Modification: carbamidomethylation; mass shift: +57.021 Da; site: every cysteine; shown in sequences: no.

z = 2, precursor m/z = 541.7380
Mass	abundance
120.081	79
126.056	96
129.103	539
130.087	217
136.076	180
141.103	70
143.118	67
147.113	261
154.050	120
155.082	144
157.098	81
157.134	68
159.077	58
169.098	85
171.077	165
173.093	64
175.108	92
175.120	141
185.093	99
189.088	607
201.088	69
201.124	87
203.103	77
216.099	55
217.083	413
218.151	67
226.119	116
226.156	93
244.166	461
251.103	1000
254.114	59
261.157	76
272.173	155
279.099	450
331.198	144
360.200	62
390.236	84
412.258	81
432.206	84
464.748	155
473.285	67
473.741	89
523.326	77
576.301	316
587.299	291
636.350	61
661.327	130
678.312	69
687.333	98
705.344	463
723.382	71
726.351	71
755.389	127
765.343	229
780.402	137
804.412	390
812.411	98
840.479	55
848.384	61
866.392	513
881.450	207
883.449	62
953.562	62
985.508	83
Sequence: SETSW[+31.9898]ESPK 90%
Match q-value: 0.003 | Source protein: Protein LYRIC (MTDH, Q86UE4) | Observed mass: 1081.461 Da
Explained peaks: a2+ = 189.088; y1-H2O+ = 129.103; y7+ = 866.392; y2+ = 244.166; b2+ = 217.083; y1+ = 147.113; y6+ = 765.343; y1-NH3+ = 130.087; y3+ = 331.198; y2-H2O+ = 226.156; y5+ = 678.312; y7-H2O+ = 848.384

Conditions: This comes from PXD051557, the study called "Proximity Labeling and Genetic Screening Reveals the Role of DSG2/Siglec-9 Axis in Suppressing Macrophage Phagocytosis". Sample origin: Homo sapiens. Sample conditions: strain: A375 melanoma cell line; material: cells; extract: streptavidin enrichment of biotinylated proteins. The sample was digested using trypsin. Mass spectrometer: Q Exactive. Fragmentation method: HCD.